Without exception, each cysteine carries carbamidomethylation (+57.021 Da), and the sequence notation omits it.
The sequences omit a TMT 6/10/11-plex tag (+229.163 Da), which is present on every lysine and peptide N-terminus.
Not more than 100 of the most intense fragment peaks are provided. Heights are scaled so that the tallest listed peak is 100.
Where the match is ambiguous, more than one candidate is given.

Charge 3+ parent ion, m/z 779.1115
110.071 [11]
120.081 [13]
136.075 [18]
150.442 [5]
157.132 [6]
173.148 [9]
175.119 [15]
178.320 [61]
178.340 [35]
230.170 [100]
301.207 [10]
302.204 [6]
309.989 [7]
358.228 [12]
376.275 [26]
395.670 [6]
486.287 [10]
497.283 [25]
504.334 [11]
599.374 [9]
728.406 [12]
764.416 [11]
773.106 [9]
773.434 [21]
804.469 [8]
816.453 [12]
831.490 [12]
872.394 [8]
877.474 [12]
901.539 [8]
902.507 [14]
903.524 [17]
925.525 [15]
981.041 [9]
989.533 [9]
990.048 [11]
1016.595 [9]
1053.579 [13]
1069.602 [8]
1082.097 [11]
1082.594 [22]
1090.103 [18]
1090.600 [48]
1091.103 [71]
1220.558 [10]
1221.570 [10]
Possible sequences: {"QQLENNLEEFKQK": "99%"}
Chemical formula: C95[13C]12H174N23[15N]3O31 | Theoretical neutral mass: 2334.3152 Da | Intensity explained: 32% | Cleavages seen: 6 of 12 | From protein: Centromere protein F (CENPF, P49454) | Species: Homo sapiens | Precursor neutral mass: 2334.313 Da
Ions assigned: 120.081 (imm(F)) | 230.170 (intact tag) | 358.228 (b1) | 376.275 (y1) | 486.287 (b2) | 504.334 (y2) | 599.374 (b3) | 728.406 (b4) | 773.106 (p-H2O+++) | 773.434 (p-NH3+++) | 804.469 (y9++) | 925.525 (y11++) | 981.041 (y12-NH3++)

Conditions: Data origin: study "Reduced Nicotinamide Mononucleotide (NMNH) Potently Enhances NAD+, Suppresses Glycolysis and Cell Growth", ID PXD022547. The biological material was derived from Homo sapiens. Experimental condition: material: cultured cells. Protease for the digest: trypsin. Fragment spectra were generated by HCD and measured on Orbitrap Fusion Lumos.